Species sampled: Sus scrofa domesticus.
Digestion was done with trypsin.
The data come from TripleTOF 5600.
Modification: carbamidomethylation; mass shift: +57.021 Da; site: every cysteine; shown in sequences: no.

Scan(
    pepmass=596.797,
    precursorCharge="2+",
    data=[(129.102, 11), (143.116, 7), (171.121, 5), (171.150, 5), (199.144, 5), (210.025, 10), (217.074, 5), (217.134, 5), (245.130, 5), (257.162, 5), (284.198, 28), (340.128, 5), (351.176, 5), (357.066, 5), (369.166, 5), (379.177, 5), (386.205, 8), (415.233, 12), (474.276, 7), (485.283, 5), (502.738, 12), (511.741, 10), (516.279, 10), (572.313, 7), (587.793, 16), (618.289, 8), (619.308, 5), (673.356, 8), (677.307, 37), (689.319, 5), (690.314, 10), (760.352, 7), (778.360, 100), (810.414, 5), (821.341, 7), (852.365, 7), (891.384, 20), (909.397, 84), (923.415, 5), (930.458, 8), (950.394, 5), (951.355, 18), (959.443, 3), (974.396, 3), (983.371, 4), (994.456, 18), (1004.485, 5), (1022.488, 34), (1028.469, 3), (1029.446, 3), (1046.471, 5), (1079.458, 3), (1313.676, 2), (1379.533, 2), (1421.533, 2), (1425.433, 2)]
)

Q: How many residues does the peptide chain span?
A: Residues: 11.

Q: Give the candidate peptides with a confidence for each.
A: GIIMTGSEEQK
Confidence in the match: near certain

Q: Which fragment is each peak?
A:
129.102	y1-H2O+
143.116	a2+
217.134	internal IM-CO
245.130	internal IM
257.162	y2-H2O+
284.198	b3+
386.205	y3-H2O+
415.233	b4+
502.738	y9-H2O++
511.741	y9++
516.279	b5+
587.793	prec-H2O++
677.307	y6+
760.352	y7-H2O+
778.360	y7+
891.384	y8-H2O+
909.397	y8+
1004.485	y9-H2O+
1022.488	y9+
1028.469	b10-H2O+
1029.446	b10-NH3+
1046.471	b10+

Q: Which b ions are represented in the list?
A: b3, b4, b5 and b10.